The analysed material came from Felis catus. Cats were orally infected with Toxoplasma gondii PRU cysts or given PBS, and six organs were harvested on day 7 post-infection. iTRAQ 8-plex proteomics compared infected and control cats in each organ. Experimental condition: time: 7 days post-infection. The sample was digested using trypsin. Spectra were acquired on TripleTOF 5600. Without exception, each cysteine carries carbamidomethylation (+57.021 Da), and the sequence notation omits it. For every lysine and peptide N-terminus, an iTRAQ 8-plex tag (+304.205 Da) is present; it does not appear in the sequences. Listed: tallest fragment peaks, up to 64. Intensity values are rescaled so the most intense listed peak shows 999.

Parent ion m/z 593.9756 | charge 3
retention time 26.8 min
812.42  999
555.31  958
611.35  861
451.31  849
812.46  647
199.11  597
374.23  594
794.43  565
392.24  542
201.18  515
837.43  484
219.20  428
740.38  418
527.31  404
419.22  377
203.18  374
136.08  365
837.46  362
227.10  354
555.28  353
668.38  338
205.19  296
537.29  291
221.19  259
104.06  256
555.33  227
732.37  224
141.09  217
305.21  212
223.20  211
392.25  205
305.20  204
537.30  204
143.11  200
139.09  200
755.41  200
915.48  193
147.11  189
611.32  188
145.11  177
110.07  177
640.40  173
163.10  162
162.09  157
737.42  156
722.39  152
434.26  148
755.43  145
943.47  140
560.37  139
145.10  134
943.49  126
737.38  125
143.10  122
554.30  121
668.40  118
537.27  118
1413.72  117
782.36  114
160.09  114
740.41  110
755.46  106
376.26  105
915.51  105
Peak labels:
| m/z | ion |
|---|---|
| 451.31 | y1 +K |
| 611.35 | y2 +C |
| 740.38 | y3 +E |
| 837.46 | y4 +P |
| 419.22 | y4 2+ |
| 392.24 | b1 +S |
| 555.31 | b2 +Y |
| 668.40 | b3 +L |
| 755.43 | b4 +S |
| 812.46 | b5 +G |
| 943.49 | b6 +M |
| 722.39 | y3-H2O |
| 537.30 | b2-H2O |
| 737.42 | b4-H2O |
| 794.43 | b5-H2O |
| 527.31 | a2 |
| 640.40 | a3 |
| 199.11 | internal-PE-CO |
| 227.10 | internal-PE |
| 104.06 | immonium M |
| 136.08 | immonium Y |
| 305.21 | whole tag |
Best match: SYLSGMPECK 99%
Chemical formula: C63[13C]14H126N18[15N]2O23S2
Monoisotopic mass: 1778.9157 Da
Precursor mass error: -6.0 ppm
Intensity explained: 47%
Bond coverage: 9 of 9
Protein match: AP-2 complex subunit mu (AP2M1, A0ABI7Z592)
Neutral mass: 1778.905 Da
Stretches of unproven order: none